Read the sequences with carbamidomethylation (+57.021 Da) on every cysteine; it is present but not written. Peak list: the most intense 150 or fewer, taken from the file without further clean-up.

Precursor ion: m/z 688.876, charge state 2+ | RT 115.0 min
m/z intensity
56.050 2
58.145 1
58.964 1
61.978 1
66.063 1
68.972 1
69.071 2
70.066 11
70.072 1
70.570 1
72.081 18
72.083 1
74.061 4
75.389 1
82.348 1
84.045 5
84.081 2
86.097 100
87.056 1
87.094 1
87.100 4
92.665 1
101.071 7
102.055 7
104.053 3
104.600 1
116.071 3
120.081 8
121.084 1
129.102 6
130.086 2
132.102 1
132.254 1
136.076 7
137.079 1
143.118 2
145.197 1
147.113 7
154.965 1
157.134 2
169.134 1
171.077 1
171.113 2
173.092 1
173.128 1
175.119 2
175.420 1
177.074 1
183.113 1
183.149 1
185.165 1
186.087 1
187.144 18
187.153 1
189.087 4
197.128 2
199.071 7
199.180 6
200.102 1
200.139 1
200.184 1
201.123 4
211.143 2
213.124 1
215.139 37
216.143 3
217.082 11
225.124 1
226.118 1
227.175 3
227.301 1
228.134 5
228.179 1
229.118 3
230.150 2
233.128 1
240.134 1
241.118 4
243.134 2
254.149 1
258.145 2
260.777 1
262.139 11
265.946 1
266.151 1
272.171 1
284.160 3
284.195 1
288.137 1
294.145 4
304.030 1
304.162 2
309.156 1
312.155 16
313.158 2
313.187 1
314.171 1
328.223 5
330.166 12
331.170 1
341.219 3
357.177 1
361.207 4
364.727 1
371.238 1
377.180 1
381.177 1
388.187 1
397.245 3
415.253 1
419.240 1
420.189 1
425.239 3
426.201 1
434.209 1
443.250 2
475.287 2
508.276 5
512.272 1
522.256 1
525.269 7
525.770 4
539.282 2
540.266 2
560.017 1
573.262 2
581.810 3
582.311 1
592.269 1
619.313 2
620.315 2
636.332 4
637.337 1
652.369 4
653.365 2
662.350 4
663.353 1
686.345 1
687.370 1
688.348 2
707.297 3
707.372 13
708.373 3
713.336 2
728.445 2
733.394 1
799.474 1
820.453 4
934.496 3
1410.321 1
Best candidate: ESILNLAQFVDK - almost certain
Theoretical neutral mass: 1375.7347 Da
Explained intensity: 57%
Cleavages seen: 10 of 11
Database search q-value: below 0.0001
Protein's organism: Cryptococcus neoformans
Observed mass: 1375.737 Da
Annotated peaks:
* 147.113 = y1
* 262.139 = y2
* 361.207 = y3
* 508.276 = y4
* 636.332 = y5
* 707.372 = y6
* 820.453 = y7
* 934.496 = y8
* 217.082 = b2
* 330.166 = b3
* 443.250 = b4
* 129.102 = y1-H2O
* 130.086 = y1-NH3
* 619.313 = y5-NH3
* 199.071 = b2-H2O
* 312.155 = b3-H2O
* 425.239 = b4-H2O
* 539.282 = b5-H2O
* 540.266 = b5-NH3
* 652.369 = b6-H2O
* 102.055 = a1
* 189.087 = a2
* 415.253 = a4
* 173.128 = SI-CO internal
* 183.113 = SI-H2O internal
* 199.180 = IL-CO internal
* 200.102 = AQ internal
* 200.139 = LN-CO internal
* 201.123 = SI internal
* 227.175 = IL internal
* 228.134 = LN internal
* 313.187 = LAQ internal
* 341.219 = ILN internal
* 72.081 = imm. V
* 84.045 = imm. E-H2O
* 84.081 = imm. K-NH3
* 86.097 = imm. L/I
* 87.056 = imm. N
* 101.071 = imm. Q
* 120.081 = imm. F
* 87.100 = imm. L/I M+1
* 121.084 = imm. F M+1
* 200.184 = IL-CO internal M+1
* 228.179 = IL internal M+1
* 313.158 = b3-H2O M+1
* 331.170 = b3 M+1
* 637.337 = y5 M+1
* 708.373 = y6 M+1

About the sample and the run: Derived from Cryptococcus neoformans VNI. Recorded for this sample: strain: clinical isolate 2807 (VNI); material: cytoplasmic protein extract of yeast cells; medium: minimal medium. enzyme=trypsin. Data were collected on Q Exactive HF.